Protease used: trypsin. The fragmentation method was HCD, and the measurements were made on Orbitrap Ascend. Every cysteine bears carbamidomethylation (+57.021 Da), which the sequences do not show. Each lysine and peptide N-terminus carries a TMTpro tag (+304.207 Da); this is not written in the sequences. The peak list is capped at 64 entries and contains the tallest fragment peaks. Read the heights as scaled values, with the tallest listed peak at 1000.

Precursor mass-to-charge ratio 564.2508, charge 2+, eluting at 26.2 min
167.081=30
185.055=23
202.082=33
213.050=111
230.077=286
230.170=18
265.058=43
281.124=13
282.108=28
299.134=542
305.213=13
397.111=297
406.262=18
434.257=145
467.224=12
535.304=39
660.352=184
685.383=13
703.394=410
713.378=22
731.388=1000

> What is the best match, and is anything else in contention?
EEPAPS[+79.9663]N (99%)

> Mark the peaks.
202.082 = y2-H3PO4 | 265.058 = internal PS[+79.9663] | 299.134 = y3-H3PO4 | 305.213 = whole tag | 397.111 = y3 | 406.262 = a1 | 434.257 = b1 | 467.224 = y5-H3PO4 | 535.304 = a2 | 660.352 = b3 | 703.394 = a4 | 713.378 = b4-H2O | 731.388 = b4

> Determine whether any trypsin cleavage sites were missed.
There are none.

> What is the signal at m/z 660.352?
m/z: 660.352 | Ion: b3 | Description: the first 3 residues (EEP), charge 1+

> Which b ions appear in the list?
b1, b3 and b4.

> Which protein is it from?
Cell cycle and apoptosis regulator protein 2 (CCAR2, Q8N163), residues 917 to 923.